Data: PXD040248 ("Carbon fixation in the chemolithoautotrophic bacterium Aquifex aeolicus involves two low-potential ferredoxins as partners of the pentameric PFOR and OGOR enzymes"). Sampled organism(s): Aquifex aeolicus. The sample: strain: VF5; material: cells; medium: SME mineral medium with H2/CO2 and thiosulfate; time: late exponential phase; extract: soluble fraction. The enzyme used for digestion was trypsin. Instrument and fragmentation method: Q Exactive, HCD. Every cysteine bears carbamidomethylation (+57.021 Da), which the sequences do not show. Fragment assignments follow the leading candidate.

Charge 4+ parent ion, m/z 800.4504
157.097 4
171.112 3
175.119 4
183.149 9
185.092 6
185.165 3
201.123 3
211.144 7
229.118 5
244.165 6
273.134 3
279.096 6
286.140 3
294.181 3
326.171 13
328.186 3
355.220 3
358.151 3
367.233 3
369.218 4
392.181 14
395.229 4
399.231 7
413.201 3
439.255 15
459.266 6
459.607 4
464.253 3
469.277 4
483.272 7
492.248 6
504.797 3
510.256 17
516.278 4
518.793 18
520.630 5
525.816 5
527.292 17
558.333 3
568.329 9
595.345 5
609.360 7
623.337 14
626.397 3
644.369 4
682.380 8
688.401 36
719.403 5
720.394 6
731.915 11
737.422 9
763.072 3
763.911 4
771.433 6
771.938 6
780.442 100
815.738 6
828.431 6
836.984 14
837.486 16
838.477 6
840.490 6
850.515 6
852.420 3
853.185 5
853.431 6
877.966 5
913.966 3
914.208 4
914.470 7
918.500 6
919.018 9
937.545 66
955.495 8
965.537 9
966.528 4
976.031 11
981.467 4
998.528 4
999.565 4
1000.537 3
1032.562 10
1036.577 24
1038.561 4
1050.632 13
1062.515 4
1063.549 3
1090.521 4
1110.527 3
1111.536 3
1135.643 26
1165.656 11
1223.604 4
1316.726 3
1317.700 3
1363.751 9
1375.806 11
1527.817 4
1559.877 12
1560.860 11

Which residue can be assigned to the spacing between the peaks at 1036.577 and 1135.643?
That is a gap of 99.066, so it matches valine (V) (residue mass 99.068).

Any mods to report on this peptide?
No reportable modification.

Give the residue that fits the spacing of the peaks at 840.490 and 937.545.
The gap comes to 97.055. The residue that fits is proline (P), residue mass 97.053.

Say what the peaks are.
157.10 int GV | 171.11 int AV | 183.15 int PL-CO | 185.09 int PS | 201.12 int LD-CO | 211.14 int PL | 229.12 int LD | 244.17 y2 | 279.10 int DY | 286.14 int DAV | 294.18 int PPV | 326.17 int PID | 328.19 int VID | 369.22 b7++ | 392.18 int IDY | 395.23 int LPSP | 399.23 b4 | 413.20 int SPID | 439.26 int PLLD | 459.27 y13+++ | 469.28 y9++ | 483.27 b9++ | 510.26 int PSPID | 516.28 y5 | 518.79 b10++ | 520.63 y15+++ | 525.82 y10++ | 527.29 b5 | 558.33 y16+++ | 568.33 b11++ | 609.36 int PLLDAV | 623.34 int PSPIDL | 644.37 y6 | 682.38 b13++ | 688.40 y13++ | 720.39 b7-NH3 | 731.92 y14++ | 737.42 b7 | 763.91 b14++ | 771.43 y15-H2O++ | 771.94 y15-NH3++ | 780.44 y15++ | 836.98 y16++ | 837.49 y16++ iso1 | 840.49 y8 | 850.52 b8 | 937.55 y9 | 965.54 b9 | 976.03 y18++ | 1032.56 y19++ | 1036.58 b10 | 1050.63 y10 | 1135.64 b11 | 1165.66 y11 | 1363.75 b13 | 1375.81 y13 | 1559.88 y15

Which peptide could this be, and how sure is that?
NKGVQPLLDAVIDYLPSPIDLPPVKGTNPK [99%]

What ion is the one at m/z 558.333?
You are looking at y16+++ at m/z 558.333, which corresponds to the last 16 residues (LPSPIDLPPVKGTNPK), charge 3+.

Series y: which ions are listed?
y2, y5, y6, y8, y9, y10, y11, y13, y14, y15, y16, y18 and y19.